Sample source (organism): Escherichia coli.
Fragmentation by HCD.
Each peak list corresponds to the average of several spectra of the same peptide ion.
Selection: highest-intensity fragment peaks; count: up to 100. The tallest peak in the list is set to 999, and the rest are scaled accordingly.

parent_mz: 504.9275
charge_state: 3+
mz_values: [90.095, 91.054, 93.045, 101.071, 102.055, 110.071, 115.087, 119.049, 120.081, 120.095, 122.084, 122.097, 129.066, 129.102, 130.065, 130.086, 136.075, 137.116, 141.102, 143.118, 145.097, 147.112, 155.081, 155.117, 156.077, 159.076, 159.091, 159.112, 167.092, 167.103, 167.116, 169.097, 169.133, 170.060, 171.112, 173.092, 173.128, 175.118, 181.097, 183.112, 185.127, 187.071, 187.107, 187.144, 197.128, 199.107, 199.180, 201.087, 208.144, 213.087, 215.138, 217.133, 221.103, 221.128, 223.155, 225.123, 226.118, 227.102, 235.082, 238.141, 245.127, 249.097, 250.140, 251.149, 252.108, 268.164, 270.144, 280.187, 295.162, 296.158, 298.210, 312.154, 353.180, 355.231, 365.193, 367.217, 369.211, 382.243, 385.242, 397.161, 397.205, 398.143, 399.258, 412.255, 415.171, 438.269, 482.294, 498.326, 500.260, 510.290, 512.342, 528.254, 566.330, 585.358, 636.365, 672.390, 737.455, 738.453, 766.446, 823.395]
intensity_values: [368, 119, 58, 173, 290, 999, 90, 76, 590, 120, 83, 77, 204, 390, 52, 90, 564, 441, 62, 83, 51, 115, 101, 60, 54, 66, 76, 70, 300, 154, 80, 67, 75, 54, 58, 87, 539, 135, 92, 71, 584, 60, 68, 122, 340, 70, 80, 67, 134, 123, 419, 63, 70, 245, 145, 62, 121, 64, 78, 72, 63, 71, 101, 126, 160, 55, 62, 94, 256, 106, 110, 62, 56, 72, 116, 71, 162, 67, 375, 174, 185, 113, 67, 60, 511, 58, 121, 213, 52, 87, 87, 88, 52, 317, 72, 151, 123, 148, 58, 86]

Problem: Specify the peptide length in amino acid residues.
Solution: The peptide is 13 residues long.

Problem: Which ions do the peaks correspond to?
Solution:
110.07 → imm H
136.08 → imm Y
167.12 → y1-H2O
185.13 → y1
298.21 → y2
365.19 → internal-NHI
385.24 → y3
397.16 → b3-H2O
398.14 → b3-NH3
415.17 → b3
498.33 → y4
500.26 → a4
528.25 → b4
585.36 → y5
672.39 → y6

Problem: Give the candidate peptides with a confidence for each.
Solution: YNHIPDTSSLSIR(+10)
Certainty: 0.99
Other possibilities: none

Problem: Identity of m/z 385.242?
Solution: Assignment for m/z 385.242: y3, i.e. the last 3 residues (SIR), charge 1+.